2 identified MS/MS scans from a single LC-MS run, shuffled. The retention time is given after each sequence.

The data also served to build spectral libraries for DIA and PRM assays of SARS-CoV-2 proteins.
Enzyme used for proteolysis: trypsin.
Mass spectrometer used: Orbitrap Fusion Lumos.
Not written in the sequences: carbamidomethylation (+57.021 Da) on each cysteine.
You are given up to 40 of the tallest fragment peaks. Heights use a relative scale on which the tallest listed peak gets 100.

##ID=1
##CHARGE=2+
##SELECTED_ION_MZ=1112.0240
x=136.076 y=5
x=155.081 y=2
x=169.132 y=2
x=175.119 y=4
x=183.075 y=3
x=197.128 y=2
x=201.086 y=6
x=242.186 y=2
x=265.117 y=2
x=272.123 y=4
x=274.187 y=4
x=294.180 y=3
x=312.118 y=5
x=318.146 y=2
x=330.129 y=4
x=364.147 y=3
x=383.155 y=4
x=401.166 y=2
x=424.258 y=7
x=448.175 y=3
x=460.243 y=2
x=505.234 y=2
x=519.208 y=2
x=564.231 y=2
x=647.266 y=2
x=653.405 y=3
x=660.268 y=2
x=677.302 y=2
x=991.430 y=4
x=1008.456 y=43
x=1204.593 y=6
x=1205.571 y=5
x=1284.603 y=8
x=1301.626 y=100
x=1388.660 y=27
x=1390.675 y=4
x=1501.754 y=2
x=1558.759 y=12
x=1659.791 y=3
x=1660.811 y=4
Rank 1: EAEAYTGLSPPVPSFNCEVR 99%
Identified fragments: imm. Y (136.08); int(PV-CO) (169.13); y1 (175.12); b2-H2O (183.08); int(PV) (197.13); b2 (201.09); int(YT) (265.12); int(AEA) (272.12); y2 (274.19); int(PPV) (294.18); b3-H2O (312.12); b3 (330.13); int(EAY) (364.15); b4-H2O (383.16); b4 (401.17); b5 (564.23); b6-H2O (647.27); y5-NH3 (660.27); y5 (677.30); y8-NH3 (991.43); y8 (1008.46); y11-NH3 (1284.60); y11 (1301.63); y12 (1388.66); y13 (1501.75); y14 (1558.76)
Elution time: 13.0 minutes

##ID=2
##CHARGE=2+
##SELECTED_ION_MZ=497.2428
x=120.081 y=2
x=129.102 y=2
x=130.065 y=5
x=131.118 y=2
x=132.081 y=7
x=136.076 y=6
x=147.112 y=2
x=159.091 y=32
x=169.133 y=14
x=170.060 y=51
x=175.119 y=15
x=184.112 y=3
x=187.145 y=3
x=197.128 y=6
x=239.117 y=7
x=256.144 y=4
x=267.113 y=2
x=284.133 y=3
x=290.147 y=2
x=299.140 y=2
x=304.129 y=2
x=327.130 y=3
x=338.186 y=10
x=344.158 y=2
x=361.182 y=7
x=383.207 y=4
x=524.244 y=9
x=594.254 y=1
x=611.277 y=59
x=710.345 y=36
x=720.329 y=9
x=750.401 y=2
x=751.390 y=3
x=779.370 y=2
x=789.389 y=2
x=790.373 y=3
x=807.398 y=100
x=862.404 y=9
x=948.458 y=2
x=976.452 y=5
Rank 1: WPVSYADR 99%
Identified fragments: imm. Y (136.08); imm. W (159.09); int(PV-CO) (169.13); y1 (175.12); int(PV) (197.13); a2 (256.14); y2 (290.15); y3-NH3 (344.16); y3 (361.18); b3 (383.21); y4 (524.24); y5-NH3 (594.25); y5 (611.28); y6 (710.35); y7-H2O (789.39); y7-NH3 (790.37); y7 (807.40)
Elution time: 8.1 minutes